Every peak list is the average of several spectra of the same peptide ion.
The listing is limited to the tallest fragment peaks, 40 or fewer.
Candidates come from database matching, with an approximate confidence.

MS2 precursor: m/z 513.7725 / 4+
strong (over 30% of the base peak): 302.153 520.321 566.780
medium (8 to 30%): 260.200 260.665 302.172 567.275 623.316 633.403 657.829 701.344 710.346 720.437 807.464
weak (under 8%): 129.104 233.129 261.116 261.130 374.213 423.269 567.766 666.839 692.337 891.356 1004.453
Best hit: KLDM(+15.99)IREDDLSSLPYLK
Confidence in the match: 90%
Explained intensity: 79% | Cleavages seen: 7 of 16 | Organism: Zea mays
Assignments: y1-H2O+ (129.10), y2+ (260.20), y4++ (260.67), int M(+15.99)I (261.13), int LPY (374.21), y3+ (423.27), y4+ (520.32), b9++ (566.78), y10-NH3++ (567.28), b10++ (623.32), y5+ (633.40), b11-H2O++ (657.83), b11++ (666.84), b12-H2O++ (701.34), b12++ (710.35), y6+ (720.44), y7+ (807.46)

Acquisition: The sample is from Zea mays. The fragments were produced by CID.